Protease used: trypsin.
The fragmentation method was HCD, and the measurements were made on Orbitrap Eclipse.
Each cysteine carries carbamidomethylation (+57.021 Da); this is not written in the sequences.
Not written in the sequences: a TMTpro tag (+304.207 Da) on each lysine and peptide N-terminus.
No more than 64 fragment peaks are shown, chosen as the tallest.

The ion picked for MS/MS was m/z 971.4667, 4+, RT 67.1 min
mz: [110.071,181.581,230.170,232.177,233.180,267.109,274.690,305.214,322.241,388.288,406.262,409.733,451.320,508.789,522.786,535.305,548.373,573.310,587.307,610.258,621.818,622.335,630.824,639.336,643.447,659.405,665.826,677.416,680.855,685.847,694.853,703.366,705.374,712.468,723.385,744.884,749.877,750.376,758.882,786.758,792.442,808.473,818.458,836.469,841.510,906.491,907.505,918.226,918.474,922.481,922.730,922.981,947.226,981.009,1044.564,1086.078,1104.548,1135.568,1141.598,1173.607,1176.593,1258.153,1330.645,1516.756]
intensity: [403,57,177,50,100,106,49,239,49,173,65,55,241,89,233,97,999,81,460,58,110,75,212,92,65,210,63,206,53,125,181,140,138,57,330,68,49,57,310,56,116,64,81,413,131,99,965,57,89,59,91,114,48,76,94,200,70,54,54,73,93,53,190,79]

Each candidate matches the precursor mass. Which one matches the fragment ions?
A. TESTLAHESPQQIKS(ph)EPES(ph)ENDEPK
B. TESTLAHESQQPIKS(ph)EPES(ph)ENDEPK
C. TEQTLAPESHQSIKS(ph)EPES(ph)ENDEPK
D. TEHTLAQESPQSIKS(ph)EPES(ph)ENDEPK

B; TESTLAHESQQPIKS(ph)EPES(ph)ENDEPK. How many b and y ions does each candidate match? 17 for A, 20 for B, 8 for C and 8 for D.

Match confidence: probable
Annotation:
| m/z | ion |
|---|---|
| 451.320 | y1 +K |
| 548.373 | y2 +P |
| 274.690 | y2 2+ |
| 677.416 | y3 +E |
| 792.442 | y4 +D |
| 906.491 | y5 +N |
| 406.262 | b1 +T |
| 535.305 | b2 +E |
| 622.335 | b3 +S |
| 723.385 | b4 +T |
| 836.469 | b5 +L |
| 907.505 | b6 +A |
| 1044.564 | b7 +H |
| 522.786 | b7 2+ |
| 1173.607 | b8 +E |
| 587.307 | b8 2+ |
| 630.824 | b9 2+ +S |
| 694.853 | b10 2+ +Q |
| 1516.756 | b11 +Q |
| 758.882 | b11 2+ |
| 659.405 | y3-H2O |
| 1104.548 | y7-H3PO4 |
| 1330.645 | y9-H3PO4 |
| 665.826 | y9-H3PO4 2+ |
| 705.374 | b4-H2O |
| 818.458 | b5-H2O |
| 621.818 | b9-H2O 2+ |
| 685.847 | b10-H2O 2+ |
| 749.877 | b11-H2O 2+ |
| 750.376 | b11-NH3 2+ |
| 808.473 | a5 |
| 267.109 | internal-HE |
| 643.447 | internal-PIK |
| 110.071 | immonium H |
| 305.214 | intact tag |